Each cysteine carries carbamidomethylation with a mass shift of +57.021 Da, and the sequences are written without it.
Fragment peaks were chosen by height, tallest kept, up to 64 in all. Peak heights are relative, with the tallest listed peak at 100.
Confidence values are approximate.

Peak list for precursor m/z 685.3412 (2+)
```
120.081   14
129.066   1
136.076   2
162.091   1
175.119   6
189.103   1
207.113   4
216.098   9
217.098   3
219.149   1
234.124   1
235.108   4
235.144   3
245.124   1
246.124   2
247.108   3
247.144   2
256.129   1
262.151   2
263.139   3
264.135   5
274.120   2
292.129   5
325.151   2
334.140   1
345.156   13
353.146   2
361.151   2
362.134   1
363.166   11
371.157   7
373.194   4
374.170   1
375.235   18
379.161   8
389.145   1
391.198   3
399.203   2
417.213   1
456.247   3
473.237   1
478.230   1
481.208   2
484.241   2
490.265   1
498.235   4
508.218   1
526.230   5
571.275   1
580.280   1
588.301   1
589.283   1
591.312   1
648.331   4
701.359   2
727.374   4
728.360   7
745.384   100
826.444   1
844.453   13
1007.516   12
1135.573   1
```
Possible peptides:
1. FSQYVPGTDLSR: 99%
PTMs: none | Share of listed intensity explained: 89% | Residues whose order the peaks leave open: F1-S2
Peaks accounted for:
ion	m/z
imm(F)	120.08
imm(Y)	136.08
y1	175.12
a2	207.11
internal-SQ	216.10
b2-H2O	217.10
b2	235.11
internal-YV-CO	235.14
y2-NH3	245.12
internal-PGT	256.13
y2	262.15
internal-YV	263.14
internal-QY-CO	264.14
internal-QY	292.13
b3-H2O	345.16
internal-SQY-H2O	361.15
b3	363.17
internal-PGTD	371.16
y7^2	373.19
y3	375.24
internal-SQY	379.16
internal-QYV	391.20
internal-YVPG	417.21
y4-NH3	473.24
internal-SQYV	478.23
internal-PGTDL	484.24
y4	490.27
a4	498.24
b4-H2O	508.22
b4	526.23
internal-PGTDLS	571.28
y5	591.31
y6	648.33
y7-H2O	727.37
y7-NH3	728.36
y7	745.38
y8-H2O	826.44
y8	844.45
y9	1007.52
y10	1135.57

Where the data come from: Sample conditions: run type: standard. How were the ions fragmented? By HCD. These are synthetic peptides, not a digest.